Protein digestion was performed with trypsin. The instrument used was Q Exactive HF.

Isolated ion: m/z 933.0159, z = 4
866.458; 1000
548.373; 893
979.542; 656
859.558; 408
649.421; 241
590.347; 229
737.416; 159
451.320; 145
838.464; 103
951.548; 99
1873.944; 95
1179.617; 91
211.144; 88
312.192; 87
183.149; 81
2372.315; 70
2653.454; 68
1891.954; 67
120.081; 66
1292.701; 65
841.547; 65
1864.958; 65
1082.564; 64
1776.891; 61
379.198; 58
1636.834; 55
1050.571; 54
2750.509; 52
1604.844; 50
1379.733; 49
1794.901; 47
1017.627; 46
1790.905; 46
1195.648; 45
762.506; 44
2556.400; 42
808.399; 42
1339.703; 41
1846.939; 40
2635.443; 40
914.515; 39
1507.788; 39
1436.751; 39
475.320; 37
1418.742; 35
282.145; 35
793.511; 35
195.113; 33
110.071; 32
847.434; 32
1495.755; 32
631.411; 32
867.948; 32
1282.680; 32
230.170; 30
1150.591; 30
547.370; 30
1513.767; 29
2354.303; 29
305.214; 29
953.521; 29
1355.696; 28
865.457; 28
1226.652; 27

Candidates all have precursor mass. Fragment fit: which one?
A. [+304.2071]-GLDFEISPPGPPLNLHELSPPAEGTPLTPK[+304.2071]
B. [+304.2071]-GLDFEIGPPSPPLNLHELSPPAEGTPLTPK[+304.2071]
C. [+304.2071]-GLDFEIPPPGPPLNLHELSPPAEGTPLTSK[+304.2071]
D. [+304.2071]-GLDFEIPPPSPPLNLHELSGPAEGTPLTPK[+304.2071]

D. Matched b and y ion counts: 12 for A, 12 for B, 9 for C and 15 for D.

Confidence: 99%
Identified fragments: Imm-H = 110.07 | Imm-F = 120.08 | internal IP-CO = 183.15 | internal PP = 195.11 | internal IP = 211.14 | internal PPS = 282.15 | intact tag = 305.21 | internal TPL = 312.19 | internal PPPS = 379.20 | y1+ = 451.32 | b2+ = 475.32 | y2+ = 548.37 | b3+ = 590.35 | y3-H2O+ = 631.41 | y3+ = 649.42 | b4+ = 737.42 | y4+ = 762.51 | a5+ = 838.46 | y5-H2O+ = 841.55 | y5+ = 859.56 | b5+ = 866.46 | a6+ = 951.55 | b6+ = 979.54 | y7+ = 1017.63 | y20-H2O+ = 2354.30 | y20+ = 2372.32 | y22+ = 2556.40 | y23-H2O+ = 2635.44 | y23+ = 2653.45 | y24+ = 2750.51